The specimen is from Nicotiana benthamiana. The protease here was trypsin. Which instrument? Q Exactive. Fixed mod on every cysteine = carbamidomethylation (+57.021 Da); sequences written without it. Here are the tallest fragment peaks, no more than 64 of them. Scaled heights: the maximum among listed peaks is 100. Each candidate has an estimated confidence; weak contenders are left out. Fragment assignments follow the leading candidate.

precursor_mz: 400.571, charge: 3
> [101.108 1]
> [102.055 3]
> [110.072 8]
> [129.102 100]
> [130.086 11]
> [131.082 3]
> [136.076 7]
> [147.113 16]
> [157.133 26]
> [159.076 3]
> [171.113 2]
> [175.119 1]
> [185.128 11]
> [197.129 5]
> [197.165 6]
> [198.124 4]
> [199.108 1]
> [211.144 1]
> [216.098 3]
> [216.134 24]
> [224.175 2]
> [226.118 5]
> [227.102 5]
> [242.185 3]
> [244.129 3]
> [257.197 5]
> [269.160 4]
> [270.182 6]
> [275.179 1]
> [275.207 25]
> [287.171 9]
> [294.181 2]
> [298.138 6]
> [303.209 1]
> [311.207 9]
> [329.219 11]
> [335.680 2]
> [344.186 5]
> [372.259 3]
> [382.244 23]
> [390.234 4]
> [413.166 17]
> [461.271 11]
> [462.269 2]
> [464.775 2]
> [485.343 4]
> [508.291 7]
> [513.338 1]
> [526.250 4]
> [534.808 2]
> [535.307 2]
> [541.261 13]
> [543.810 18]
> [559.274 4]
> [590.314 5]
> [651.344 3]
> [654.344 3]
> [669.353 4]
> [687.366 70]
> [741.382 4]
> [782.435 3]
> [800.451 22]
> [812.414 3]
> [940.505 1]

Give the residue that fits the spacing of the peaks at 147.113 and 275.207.
Subtraction gives 128.094, which matches the residue mass of lysine (K) (128.095).

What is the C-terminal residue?
K, that is, lysine.

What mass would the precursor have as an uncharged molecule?
The expression (m/z − 1.00728) × 3 evaluates to 1198.691 Da.

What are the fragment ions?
{"y1": 147.113, "y2": 275.207, "y3": 390.234, "y4": 461.271, "y5": 590.314, "y6": 687.366, "y6++": 344.186, "y7": 800.451, "y8++": 464.775, "y9++": 508.291, "y10++": 543.810, "b2": 185.128, "b5": 513.338, "y1-H2O": 129.102, "y1-NH3": 130.086, "y2-H2O": 257.197, "y6-H2O": 669.353, "y7-H2O": 782.435, "y10-H2O++": 534.808, "b4-H2O": 382.244, "a2": 157.133, "a5": 485.343, "internal AS-CO": 131.082, "internal AS": 159.076, "internal SK-H2O": 198.124, "internal PE-CO": 199.108, "internal LP": 211.144, "internal SK": 216.134, "internal PE": 227.102, "internal KL": 242.185, "internal DK": 244.129, "internal ASK-H2O": 269.160, "internal ASK": 287.171, "internal PEA": 298.138, "internal SKL-H2O": 311.207, "internal SKL": 329.219, "internal PEAD": 413.166, "internal PEADK": 541.261, "imm K": 101.108, "imm E": 102.055, "y10-H2O++ isotope": 535.307}

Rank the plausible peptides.
IASKLPEADKK [99%]

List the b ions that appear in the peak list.
b2 and b5.

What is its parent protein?
Heat shock cognate 70 kDa protein 2-like (LOC104233462, A0A1U7XDX7, Nicotiana sylvestris), residues 564 to 574; the same sequence is also encoded elsewhere (other genes: 2).